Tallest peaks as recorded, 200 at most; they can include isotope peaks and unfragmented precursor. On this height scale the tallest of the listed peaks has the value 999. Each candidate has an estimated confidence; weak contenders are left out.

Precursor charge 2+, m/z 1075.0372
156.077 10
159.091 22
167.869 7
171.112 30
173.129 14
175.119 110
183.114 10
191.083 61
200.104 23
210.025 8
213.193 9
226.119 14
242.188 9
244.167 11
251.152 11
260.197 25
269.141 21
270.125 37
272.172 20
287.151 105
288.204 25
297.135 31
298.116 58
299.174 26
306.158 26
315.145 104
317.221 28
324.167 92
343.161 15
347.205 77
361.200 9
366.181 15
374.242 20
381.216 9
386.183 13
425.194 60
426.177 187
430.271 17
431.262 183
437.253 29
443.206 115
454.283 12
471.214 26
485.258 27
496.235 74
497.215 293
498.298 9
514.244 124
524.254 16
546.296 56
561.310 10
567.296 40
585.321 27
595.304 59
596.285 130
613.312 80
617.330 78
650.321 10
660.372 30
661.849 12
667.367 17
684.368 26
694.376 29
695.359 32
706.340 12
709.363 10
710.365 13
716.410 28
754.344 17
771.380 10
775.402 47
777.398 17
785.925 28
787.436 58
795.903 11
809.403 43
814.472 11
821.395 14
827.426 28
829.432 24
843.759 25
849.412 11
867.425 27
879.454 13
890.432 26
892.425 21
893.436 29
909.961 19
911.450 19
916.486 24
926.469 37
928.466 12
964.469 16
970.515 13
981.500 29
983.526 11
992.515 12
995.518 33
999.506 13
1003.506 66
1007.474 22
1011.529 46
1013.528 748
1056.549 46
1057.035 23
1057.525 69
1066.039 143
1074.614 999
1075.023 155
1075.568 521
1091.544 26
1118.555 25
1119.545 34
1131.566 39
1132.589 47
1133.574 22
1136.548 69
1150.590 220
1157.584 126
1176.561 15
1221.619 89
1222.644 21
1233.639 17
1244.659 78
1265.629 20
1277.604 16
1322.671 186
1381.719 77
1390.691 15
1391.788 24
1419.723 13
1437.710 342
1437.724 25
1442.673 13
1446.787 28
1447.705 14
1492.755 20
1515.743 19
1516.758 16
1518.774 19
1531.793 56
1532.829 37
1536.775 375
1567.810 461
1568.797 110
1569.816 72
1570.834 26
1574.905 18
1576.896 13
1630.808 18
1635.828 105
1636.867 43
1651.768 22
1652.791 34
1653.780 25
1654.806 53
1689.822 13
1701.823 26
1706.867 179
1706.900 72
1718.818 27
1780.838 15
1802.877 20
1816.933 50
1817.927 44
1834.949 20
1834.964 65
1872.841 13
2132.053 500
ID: QWQAVVDTAHPEAVADGGGIK (high)
PTMs: none
Calculated mass: 2148.0600 Da
Backbone bonds with an ion: 18 of 20
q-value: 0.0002
Protein: Glycogen debranching enzyme (glgX2, A0ABY3YVZ3)
Position in protein: 697-717
Precursor neutral mass: 2148.060 Da
Residues whose order the peaks leave open: Q1-W2, I20-K21
What each peak is:
m/z 159.091: imm(W)
m/z 171.112: int AV
m/z 200.104: int QA
m/z 242.188: y2-H2O
m/z 260.197: y2
m/z 287.151: a2
m/z 297.135: b2-H2O
m/z 298.116: b2-NH3
m/z 299.174: int QAV
m/z 306.158: int AHP
m/z 315.145: b2
m/z 317.221: y3
m/z 343.161: int VADG
m/z 374.242: y4
m/z 386.183: int WQA
m/z 425.194: b3-H2O
m/z 426.177: b3-NH3
m/z 431.262: y5
m/z 443.206: b3
m/z 496.235: b4-H2O
m/z 497.215: b4-NH3
m/z 514.244: b4
m/z 546.296: y6
m/z 567.296: y12-NH3++
m/z 585.321: a5
m/z 595.304: b5-H2O
m/z 596.285: b5-NH3
m/z 613.312: b5
m/z 617.330: y7
m/z 661.849: y14++
m/z 694.376: b6-H2O
m/z 695.359: b6-NH3
m/z 716.410: y8
m/z 787.436: y9
m/z 809.403: b7-H2O
m/z 916.486: y10
m/z 928.466: b8
m/z 981.500: b9-H2O
m/z 995.518: y11-H2O
m/z 999.506: b9
m/z 1013.528: y11
m/z 1066.039: precursor-H2O++
m/z 1118.555: b10-H2O
m/z 1119.545: b10-NH3
m/z 1132.589: y12-H2O
m/z 1133.574: y12-NH3
m/z 1136.548: b10
m/z 1150.590: y12
m/z 1221.619: y13
m/z 1322.671: y14
m/z 1437.710: y15
m/z 1515.743: b14-NH3
m/z 1516.758: b14-NH3 13C
m/z 1518.774: y16-H2O
m/z 1536.775: y16
m/z 1635.828: y17
m/z 1689.822: y18-NH3
m/z 1701.823: b16-NH3
m/z 1706.867: y18
m/z 1718.818: b16
m/z 1816.933: y19-H2O
m/z 1817.927: y19-H2O 13C
m/z 1834.949: y19
m/z 1872.841: b19-NH3

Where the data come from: Species: Streptomyces rimosus subsp. rimosus. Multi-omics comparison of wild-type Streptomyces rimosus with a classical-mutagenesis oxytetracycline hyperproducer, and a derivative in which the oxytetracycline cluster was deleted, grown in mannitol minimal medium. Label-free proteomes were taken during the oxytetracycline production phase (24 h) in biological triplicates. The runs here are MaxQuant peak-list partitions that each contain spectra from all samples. Digestion was done with trypsin. For these measurements the instrument was Q Exactive HF. Note that fragments of known charge are reported as if singly charged.